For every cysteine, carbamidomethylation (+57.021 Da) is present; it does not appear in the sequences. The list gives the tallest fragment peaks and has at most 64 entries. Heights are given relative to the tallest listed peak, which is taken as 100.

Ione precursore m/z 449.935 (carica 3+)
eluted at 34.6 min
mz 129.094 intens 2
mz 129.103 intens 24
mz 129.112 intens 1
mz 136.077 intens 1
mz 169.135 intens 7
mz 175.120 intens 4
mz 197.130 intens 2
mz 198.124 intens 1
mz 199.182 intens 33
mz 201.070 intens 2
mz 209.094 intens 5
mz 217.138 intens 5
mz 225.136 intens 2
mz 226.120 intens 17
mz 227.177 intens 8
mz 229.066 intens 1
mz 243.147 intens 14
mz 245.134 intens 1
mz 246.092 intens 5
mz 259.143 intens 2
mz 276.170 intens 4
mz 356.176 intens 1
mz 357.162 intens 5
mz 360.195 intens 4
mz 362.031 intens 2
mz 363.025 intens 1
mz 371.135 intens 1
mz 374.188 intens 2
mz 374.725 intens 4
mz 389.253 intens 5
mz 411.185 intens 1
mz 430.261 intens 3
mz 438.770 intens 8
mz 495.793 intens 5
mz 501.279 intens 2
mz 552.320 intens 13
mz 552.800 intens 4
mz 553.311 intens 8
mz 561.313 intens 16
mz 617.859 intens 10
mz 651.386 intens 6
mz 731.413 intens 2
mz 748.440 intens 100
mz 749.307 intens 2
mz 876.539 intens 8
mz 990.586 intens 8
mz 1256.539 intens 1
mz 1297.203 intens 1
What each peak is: {"136.077": "Y immonium", "169.135": "internal-PV-CO", "175.120": "y1", "197.130": "internal-PV", "199.182": "a2", "217.138": "internal-IM-CO", "227.177": "b2", "243.147": "internal-NK", "245.134": "internal-IM", "246.092": "internal-MN", "259.143": "y2-NH3", "276.170": "y2", "360.195": "internal-PVY", "374.188": "internal-MNK", "374.725": "y6 2+", "389.253": "y3", "430.261": "y7-NH3 2+", "438.770": "y7 2+", "495.793": "y8 2+", "552.320": "y4", "552.800": "y9-NH3 2+", "561.313": "y9 2+", "617.859": "y10 2+", "651.386": "y5", "731.413": "y6-NH3", "748.440": "y6", "876.539": "y7", "990.586": "y8"}
Suggested sequence: IIMNKPVYITR [very high]
Formula: C62H106N16O15S
Explained intensity: 78%
Neutral mass: 1346.783 Da

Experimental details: The sample comes from Homo sapiens. Peptide fragmentation: HCD.